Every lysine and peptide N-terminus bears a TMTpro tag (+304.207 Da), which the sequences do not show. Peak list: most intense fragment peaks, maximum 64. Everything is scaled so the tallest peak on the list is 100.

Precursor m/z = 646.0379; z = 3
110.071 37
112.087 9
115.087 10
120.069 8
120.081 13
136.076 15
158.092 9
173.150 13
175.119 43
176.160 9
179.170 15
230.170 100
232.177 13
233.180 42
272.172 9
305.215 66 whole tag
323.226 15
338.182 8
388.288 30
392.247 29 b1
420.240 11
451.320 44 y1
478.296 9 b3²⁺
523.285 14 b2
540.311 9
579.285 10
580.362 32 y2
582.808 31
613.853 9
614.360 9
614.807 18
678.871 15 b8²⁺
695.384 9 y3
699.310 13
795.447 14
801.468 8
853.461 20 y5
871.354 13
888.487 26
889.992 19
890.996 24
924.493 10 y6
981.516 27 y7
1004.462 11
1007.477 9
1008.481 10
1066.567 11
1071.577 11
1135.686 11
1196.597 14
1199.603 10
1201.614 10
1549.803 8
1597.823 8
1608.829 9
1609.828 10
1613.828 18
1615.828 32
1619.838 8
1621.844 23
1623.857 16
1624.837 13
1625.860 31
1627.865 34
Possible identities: {"SMKGAGTDEK": 0.99}
Modifications: only the fixed ones | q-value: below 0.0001 | Taxon: Homo sapiens | Precursor neutral mass: 1935.092 Da | Residues whose order the peaks leave open: G6-T7

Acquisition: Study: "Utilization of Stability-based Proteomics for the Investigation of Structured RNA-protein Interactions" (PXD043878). The sample comes from Homo sapiens. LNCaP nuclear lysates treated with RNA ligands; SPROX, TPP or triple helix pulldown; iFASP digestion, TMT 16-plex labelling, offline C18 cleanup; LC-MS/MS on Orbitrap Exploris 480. Conditions of this sample: strain: LNCaP; material: nuclear lysate. Enzyme used for proteolysis: trypsin. Measured on Orbitrap Exploris 480 (HCD).